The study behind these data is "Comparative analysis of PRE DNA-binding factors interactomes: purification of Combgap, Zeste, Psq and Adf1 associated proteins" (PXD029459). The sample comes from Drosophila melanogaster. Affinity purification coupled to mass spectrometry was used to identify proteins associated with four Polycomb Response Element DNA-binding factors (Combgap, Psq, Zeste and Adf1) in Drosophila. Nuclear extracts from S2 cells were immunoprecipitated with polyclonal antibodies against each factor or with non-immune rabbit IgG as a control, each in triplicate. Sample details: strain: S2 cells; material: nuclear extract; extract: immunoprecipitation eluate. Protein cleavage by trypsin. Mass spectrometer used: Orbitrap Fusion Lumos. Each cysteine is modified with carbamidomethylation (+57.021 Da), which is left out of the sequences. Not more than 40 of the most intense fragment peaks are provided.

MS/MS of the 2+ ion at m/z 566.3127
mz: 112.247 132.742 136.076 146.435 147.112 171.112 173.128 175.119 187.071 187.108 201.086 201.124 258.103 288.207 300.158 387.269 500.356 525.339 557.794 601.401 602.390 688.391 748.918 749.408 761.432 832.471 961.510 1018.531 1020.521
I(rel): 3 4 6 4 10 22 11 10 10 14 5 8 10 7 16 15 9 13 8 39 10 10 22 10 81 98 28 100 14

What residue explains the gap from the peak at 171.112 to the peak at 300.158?
Peak-to-peak difference 129.046; matches glutamate (E), residue mass 129.043.

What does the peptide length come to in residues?
It contains 10 residues.

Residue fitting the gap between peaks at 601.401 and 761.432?
The spacing of 160.031 matches cysteine (C) with carbamidomethylation, whose residue mass is 160.031.

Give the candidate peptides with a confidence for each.
1) LGEACTIVIR (0.99)

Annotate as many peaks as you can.
b2 171.11, y1 175.12, internal GE 187.07, internal EA 201.09, y2 288.21, b3 300.16, y3 387.27, y4 500.36, parent-NH3++ 557.79, y5 601.40, y6 761.43, y7 832.47, y8 961.51, y9 1018.53

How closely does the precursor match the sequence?
Calculated m/z: 566.3132; error: -0.8 ppm.

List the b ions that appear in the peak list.
b2 and b3.

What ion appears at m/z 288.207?
The peak at m/z 288.207 comes from y2, that is, the last 2 residues (IR), charge 1+.

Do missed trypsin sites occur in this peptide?
None.